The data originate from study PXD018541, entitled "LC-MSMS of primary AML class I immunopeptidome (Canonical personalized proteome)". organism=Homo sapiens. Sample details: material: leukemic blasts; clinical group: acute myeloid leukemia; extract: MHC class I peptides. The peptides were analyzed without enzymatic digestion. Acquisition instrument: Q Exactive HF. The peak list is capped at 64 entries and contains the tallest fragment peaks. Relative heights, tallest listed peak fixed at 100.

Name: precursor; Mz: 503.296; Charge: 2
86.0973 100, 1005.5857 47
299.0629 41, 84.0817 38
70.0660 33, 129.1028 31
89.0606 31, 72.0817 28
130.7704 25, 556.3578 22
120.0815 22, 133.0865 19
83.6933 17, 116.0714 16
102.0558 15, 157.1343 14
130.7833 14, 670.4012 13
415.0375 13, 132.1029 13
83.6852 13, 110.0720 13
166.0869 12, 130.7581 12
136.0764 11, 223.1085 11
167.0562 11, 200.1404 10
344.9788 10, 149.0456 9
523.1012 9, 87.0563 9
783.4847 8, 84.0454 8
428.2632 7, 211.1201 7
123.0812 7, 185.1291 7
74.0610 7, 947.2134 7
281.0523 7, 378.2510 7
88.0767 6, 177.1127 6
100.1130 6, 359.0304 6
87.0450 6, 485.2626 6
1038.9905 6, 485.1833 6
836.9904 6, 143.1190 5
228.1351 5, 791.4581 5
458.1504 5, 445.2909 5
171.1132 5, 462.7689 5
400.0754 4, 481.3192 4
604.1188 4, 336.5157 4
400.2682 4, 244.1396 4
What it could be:
1. ARSLKNLGF | 99%
Modified residues: none
Formula: C45H76N14O12
Monoisotopic mass: 1004.5767 Da
Explained intensity: 35%
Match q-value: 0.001
Source protein: WD repeat-containing protein 11 (WDR11, Q9BZH6)
Location: 1184-1192
Ions assigned: y1 +F 166.09, y2 +G 223.11, b4 428.26, b5 +K 556.36, b6 +N 670.40, b7 +L 783.48, b2-17 211.12, a4 400.27, p 1005.59, imm(K-17) 84.08, imm(L/I) 86.10, imm(N) 87.06, imm(F) 120.08